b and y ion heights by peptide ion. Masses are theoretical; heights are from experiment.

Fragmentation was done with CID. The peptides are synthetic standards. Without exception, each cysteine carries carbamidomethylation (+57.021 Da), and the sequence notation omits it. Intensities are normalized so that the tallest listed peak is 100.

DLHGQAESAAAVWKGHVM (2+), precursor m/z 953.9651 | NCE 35
366.177=9 = b3
386.186=4 = y3
423.199=6 = b4
443.207=10 = y4
455.207=1 = b9++
526.244=1 = b11++
535.284=1 = y10++
551.257=11 = b5
571.302=16 = y5
622.294=12 = b6
643.322=1 = y12++
668.818=1 = b13++
732.865=1 = b14++
742.869=1 = y14++
751.337=23 = b7
757.381=41 = y6
761.376=2 = b15++
771.380=10 = y15++
829.905=36 = b16++
838.369=9 = b8
839.910=68 = y16++
856.450=21 = y7
879.440=100 = b17++
896.452=49 = y17++
909.406=15 = b9
927.487=19 = y8

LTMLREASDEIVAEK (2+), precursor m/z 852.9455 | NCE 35
276.155=9 = y2
346.180=2 = b3
347.193=29 = y3
402.211=1 = y7++
408.226=2 = b7++
446.261=28 = y4
459.264=4 = b4
481.245=1 = y9++
509.255=4 = b9++
559.345=24 = y5
573.777=24 = b10++
615.365=17 = b5
630.319=16 = b11++
679.853=14 = b12++
680.359=14 = y12++
688.388=61 = y6
715.371=7 = b13++
744.407=15 = b6
745.880=13 = y13++
796.403=7 = y14++
803.415=11 = y7
815.444=25 = b7
890.447=12 = y8
902.476=7 = b8
961.484=10 = y9
1017.503=100 = b9
1090.526=13 = y10
1146.546=77 = b10
1246.627=5 = y11
1259.630=76 = b11
1358.698=99 = b12
1359.711=45 = y12
1429.736=66 = b13
1490.752=1 = y13
1558.778=49 = b14
1591.800=1 = y14

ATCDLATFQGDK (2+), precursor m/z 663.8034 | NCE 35
262.140=3 = y2
319.161=18 = y3
333.123=3 = b3
348.172=1 = y6++
440.232=1 = y8++
447.220=19 = y4
448.150=13 = b4
561.234=33 = b5
577.761=100 = y10++
594.288=38 = y5
628.285=11 = y11++
632.271=34 = b6
695.336=79 = y6
733.319=13 = b7
766.373=84 = y7
879.457=21 = y8
880.387=17 = b8
994.484=28 = y9
1008.445=17 = b9
1065.467=3 = b10
1154.515=14 = y10
1180.494=9 = b11

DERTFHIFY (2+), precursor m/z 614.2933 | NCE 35
182.081=2 = y1
245.077=1 = b2
290.150=1 = y4++
325.151=1 = b5++
329.150=35 = y2
393.680=55 = b6++
401.178=1 = b3
414.208=1 = y6++
442.234=5 = y3
450.222=82 = b7++
492.259=5 = y7++
502.226=2 = b4
523.756=100 = b8++
556.780=34 = y8++
579.293=5 = y4
649.294=7 = b5
726.361=1 = y5
786.353=36 = b6
827.409=1 = y6
899.437=55 = b7
983.510=1 = y7
1046.505=2 = b8
1112.552=1 = y8